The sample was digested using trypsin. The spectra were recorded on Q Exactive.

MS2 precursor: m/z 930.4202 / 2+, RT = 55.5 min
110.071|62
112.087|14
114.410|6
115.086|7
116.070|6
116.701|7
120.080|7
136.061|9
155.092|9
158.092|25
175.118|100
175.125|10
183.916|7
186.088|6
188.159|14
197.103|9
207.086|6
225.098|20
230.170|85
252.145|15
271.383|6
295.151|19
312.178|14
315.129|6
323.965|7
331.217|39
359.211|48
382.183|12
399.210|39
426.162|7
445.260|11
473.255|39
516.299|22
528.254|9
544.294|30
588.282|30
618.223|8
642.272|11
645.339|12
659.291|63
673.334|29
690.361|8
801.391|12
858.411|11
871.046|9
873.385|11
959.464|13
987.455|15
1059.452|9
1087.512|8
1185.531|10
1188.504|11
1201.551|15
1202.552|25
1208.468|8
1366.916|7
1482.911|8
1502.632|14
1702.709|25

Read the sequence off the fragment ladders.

The precursor, m/z 930.4202 with charge state 2+, has neutral mass 1858.826 Da.

Here is the y series, read from the C-terminus and starting from water plus a proton (19.018):
y1 175.118: +156.100 = R
y2 312.178: +137.060 = H
y3 399.210: +87.032 = S
y4 528.254: +129.044 = E
y5 659.291: +131.037 = M
y7 873.385: +214.094 = possibly D + V (order not shown)
y 1059.452: +186.067 = possibly W, or A + D, or E + G (order not shown)
Gap between the last y ion and the whole peptide (MH+): 800.38 = a stretch that the mass alone does not identify

Beginning at a proton (1.007), read the b ions from the N-terminus:
b1 359.211: +358.204 = E with the terminal +229.16
b2 473.255: +114.044 = N
b3 544.294: +71.039 = A
b4 673.334: +129.040 = E
b5 801.391: +128.057 = Q
b6 858.411: +57.020 = G
b7 987.455: +129.044 = E
b9 1201.551: +214.096 = possibly D + V (order not shown)

What the steps support is (+229.16)-ENAEQGE[gap 214.096]MESHR; they leave the rest open.

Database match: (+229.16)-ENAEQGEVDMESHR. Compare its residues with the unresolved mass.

214.096 Da is VD, whose residues add up to 214.095.
The peptide's calculated mass is 1858.832 Da.

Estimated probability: 99%
Matched peaks: 110.071 Imm-H, 112.087 Imm-R-NH3, 158.092 y1-NH3, 175.118 y1, 186.088 NA internal, 197.103 SH-CO internal, 207.086 SH-H2O internal, 225.098 SH internal, 230.170 cleaved tag, 295.151 y2-NH3, 312.178 y2, 315.129 NAE internal, 331.217 a1, 359.211 b1, 382.183 y3-NH3, 399.210 y3, 445.260 a2, 473.255 b2, 516.299 a3, 528.254 y4, 544.294 b3, 642.272 y5-NH3, 645.339 a4, 659.291 y5, 673.334 b4, 801.391 b5, 858.411 b6, 873.385 y7, 959.464 a7, 987.455 b7, 1059.452 y9, 1201.551 b9